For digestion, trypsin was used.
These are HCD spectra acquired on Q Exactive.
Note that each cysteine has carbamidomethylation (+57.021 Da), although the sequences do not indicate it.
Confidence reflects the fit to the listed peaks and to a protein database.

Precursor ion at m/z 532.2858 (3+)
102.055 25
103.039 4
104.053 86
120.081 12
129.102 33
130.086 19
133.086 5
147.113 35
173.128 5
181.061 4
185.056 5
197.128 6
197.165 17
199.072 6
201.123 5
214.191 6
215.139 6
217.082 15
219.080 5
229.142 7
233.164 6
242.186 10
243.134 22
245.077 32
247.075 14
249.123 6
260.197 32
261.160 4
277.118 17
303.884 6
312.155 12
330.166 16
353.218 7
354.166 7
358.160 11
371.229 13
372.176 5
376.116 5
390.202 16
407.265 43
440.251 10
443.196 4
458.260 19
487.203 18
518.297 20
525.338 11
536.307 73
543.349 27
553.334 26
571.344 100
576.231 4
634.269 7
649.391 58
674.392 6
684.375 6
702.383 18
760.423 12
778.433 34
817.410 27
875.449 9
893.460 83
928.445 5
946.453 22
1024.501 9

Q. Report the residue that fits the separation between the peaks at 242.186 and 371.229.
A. With a residue mass of 129.043, glutamate (E) matches the gap of 129.043.

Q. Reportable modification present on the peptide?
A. None to report.

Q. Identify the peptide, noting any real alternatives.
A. KIESLMDEIEFLK
Assignment confidence: secure

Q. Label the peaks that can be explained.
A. 102.055 (E immonium); 104.053 (M immonium); 120.081 (F immonium); 129.102 (y1-18); 130.086 (y1-17); 147.113 (y1); 173.128 (int(SL-28)); 199.072 (int(ES-18)); 201.123 (int(SL)); 214.191 (a2); 215.139 (int(IE-28)); 217.082 (int(ES)); 219.080 (int(MD-28)); 233.164 (int(FL-28)); 242.186 (b2); 243.134 (int(IE)); 245.077 (int(DE)); 247.075 (int(MD)); 249.123 (int(EF-28)); 260.197 (y2); 261.160 (int(FL)); 277.118 (int(EF)); 312.155 (int(IES-18)); 330.166 (int(IES)); 353.218 (b3-18); 354.166 (int(EIE-18)); 358.160 (int(DEI)); 371.229 (b3); 372.176 (int(EIE)); 376.116 (int(MDE)); 390.202 (int(IEF)); 407.265 (y3); 440.251 (b4-18); 458.260 (b4); 487.203 (int(DEIE)); 518.297 (y4-18); 536.307 (y4); 543.349 (a5); 553.334 (b5-18); 571.344 (b5); 649.391 (y5); 674.392 (a6); 684.375 (b6-18); 702.383 (b6); 760.423 (y6-18); 778.433 (y6); 817.410 (b7); 875.449 (y7-18); 893.460 (y7); 928.445 (b8-18); 946.453 (b8); 1024.501 (y8)

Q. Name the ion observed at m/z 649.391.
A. The identity of the m/z 649.391 peak is y5: the last 5 residues (IEFLK), charge 1+.

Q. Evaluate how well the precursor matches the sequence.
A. The error is +2.0 ppm, given a calculated m/z of 532.2847.

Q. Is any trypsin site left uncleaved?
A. The chain stayed uncut after K1, which makes 1.

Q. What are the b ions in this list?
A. b2, b3, b4, b5, b6, b7 and b8.